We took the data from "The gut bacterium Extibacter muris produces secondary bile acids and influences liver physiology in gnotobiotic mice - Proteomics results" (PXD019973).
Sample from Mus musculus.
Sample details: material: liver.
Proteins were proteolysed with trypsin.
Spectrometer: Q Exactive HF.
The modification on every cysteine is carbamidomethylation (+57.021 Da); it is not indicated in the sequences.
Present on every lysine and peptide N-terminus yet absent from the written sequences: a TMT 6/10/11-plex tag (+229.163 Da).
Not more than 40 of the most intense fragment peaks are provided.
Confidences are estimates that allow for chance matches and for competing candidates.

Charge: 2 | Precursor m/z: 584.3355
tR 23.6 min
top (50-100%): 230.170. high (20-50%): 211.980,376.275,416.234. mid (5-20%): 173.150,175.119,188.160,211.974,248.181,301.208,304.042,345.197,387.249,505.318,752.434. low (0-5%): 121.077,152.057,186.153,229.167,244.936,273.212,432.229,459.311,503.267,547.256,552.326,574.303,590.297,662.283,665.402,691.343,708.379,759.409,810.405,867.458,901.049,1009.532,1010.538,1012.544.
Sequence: ADSSTTK - high
Formula: C43[13C]8H88N10[15N]2O18
Calculated mass: 1166.6549 Da
Error: +1.4 ppm
Protein: Protein DEK (Dek, Q7TNV0)
Fragment matches: 230.170 = whole tag, 416.234 = b2, 376.275 = y1, 752.434 = y5, 301.208 = b1, 273.212 = a1, 665.402 = y4, 503.267 = b3, 459.311 = y2-H2O, 590.297 = b4, 691.343 = b5, 867.458 = y6